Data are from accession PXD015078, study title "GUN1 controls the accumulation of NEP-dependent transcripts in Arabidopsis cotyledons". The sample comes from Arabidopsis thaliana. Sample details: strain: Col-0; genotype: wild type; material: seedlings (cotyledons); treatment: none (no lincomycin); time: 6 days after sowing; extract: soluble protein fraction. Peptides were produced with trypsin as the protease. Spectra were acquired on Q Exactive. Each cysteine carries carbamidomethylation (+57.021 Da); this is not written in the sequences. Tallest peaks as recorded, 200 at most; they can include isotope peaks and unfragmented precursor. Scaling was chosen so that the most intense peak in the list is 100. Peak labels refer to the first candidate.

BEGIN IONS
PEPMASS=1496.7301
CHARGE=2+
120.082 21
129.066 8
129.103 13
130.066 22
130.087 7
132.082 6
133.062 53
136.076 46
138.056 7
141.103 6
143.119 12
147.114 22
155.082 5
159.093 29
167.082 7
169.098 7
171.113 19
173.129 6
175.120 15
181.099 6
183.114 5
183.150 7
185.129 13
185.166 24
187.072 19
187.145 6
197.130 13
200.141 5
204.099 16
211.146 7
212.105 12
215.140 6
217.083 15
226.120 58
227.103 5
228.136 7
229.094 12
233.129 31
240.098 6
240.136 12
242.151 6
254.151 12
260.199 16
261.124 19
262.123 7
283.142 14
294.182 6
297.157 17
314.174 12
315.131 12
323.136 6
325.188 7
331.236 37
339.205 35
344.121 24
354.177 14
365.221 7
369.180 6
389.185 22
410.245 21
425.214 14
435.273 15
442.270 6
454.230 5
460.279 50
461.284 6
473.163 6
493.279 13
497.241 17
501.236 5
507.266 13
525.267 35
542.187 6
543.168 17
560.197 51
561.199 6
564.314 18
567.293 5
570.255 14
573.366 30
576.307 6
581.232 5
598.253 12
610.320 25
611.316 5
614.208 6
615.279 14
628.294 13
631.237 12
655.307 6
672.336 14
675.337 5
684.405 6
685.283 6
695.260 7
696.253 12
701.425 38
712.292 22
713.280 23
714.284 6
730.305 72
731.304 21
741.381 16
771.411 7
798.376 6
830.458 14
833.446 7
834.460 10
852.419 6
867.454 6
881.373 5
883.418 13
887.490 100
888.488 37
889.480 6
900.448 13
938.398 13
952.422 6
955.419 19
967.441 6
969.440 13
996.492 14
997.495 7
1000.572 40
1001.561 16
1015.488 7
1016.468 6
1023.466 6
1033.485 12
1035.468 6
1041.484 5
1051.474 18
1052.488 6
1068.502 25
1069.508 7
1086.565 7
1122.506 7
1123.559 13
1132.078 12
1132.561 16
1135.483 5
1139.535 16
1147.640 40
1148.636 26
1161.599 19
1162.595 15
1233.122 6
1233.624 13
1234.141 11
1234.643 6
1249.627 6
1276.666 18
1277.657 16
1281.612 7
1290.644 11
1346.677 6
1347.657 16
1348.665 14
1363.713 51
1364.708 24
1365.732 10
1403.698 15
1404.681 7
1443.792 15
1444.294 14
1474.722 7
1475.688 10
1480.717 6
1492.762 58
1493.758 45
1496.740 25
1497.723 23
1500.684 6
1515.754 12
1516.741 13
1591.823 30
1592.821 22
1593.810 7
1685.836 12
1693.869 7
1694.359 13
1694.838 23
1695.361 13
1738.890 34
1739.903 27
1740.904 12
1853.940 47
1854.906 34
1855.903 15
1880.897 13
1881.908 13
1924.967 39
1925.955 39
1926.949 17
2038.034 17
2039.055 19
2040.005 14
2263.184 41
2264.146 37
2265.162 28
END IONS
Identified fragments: y1 (147.114), y2 (260.199), y3 (331.236), y4 (460.279), y5 (573.366), y6 (701.425), y7 (830.458), y8 (887.490), y9 (1000.572), y10 (1147.640), y11 (1276.666), y12 (1363.713), y13 (1492.762), y14 (1591.823), y15 (1738.890), y16 (1853.940), y17 (1924.967), y18 (2038.034), y20 (2263.184), y20++ (1132.078), b2 (171.113), b5 (501.236), b6 (615.279), b7 (730.305), b9 (955.419), b10 (1068.502), b11 (1139.535), b14 (1500.684), y1-H2O (129.103), y1-NH3 (130.087), y4-H2O (442.270), y6-NH3 (684.405), y12-NH3 (1346.677), y20-NH3++ (1123.559), b3-H2O (240.136), b4-H2O (369.180), b6-NH3 (598.253), b7-H2O (712.292), b7-NH3 (713.280), b9-NH3 (938.398), b10-NH3 (1051.474), b11-NH3 (1122.506), a2 (143.119), prec++ (1496.740), int(LA) (185.129), int(AD) (187.072), int(SE) (217.083), int(PQ) (226.120), int(NN) (229.094), int(QL) (242.151), int(IEA) (314.174), int(GEQ) (315.131), int(PQL) (339.205), int(NND) (344.121), int(PQLA) (410.245), int(DPQL) (454.230), int(ENND) (473.163), int(PQLAD) (525.267), int(PQLADF) (672.336), imm. F (120.082), y4 M+1 (461.284), b7-NH3 M+1 (714.284), b7 M+1 (731.304), y8 M+1 (888.488), b10 M+1 (1069.508), y10 M+1 (1148.636), y12 M+1 (1364.708), y13 M+1 (1493.758), y14 M+1 (1592.821), y15 M+1 (1739.903), y15 M+2 (1740.904), y17 M+1 (1925.955), y17 M+2 (1926.949)
ID: VASENNDPQLADFVESEFLGEQIEAIK - near certain, 99%
PTMs: none; Elemental formula: C131H202N32O48; Calculated monoisotopic mass: 2991.4349 Da; Share of listed intensity explained: 52%; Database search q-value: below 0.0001; Neutral mass: 2991.446 Da; Order not shown by the fragments: V1-A2, S3-N5, P8-Q9